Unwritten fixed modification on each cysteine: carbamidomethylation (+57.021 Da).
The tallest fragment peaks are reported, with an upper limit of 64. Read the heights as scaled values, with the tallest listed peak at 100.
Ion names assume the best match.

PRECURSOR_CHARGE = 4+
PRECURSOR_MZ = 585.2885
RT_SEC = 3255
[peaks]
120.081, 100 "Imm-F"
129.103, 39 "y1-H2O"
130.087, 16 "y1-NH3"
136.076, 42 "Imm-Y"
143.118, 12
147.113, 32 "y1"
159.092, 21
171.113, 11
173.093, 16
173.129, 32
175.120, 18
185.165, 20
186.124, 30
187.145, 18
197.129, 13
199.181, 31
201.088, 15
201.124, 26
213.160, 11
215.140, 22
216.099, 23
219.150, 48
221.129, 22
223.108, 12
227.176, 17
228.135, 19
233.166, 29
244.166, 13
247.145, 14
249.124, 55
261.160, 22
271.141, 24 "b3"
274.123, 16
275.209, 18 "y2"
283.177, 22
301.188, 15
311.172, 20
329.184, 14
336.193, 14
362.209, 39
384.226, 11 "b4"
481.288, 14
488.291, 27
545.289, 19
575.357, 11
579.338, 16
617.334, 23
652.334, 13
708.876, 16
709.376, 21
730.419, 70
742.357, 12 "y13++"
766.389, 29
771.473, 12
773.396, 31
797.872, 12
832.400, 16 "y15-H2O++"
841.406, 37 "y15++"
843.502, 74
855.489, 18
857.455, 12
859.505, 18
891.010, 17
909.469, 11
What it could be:
#1 NGVLCIPTAFCSYSGHALDKK (probable)
PTMs: only the fixed ones
Calculated mass: 2337.1246 Da
Error: +0.1 ppm
Matched intensity: 23%
Precursor neutral mass: 2337.125 Da
Residues whose order the peaks leave open: N1-V3, C5-I6, P7-T8, A9-D19

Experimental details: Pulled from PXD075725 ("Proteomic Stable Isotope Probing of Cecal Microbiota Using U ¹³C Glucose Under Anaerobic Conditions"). Experimental condition: organism: mouse cecal microbiota; treatment: 100% U-13C glucose labelling; medium: deoxygenated M9 medium with 0.3 g/L sodium thioglycolate; setting: anaerobic incubation. Protein cleavage by trypsin. Fragmentation by HCD; spectra measured on Orbitrap Fusion Lumos.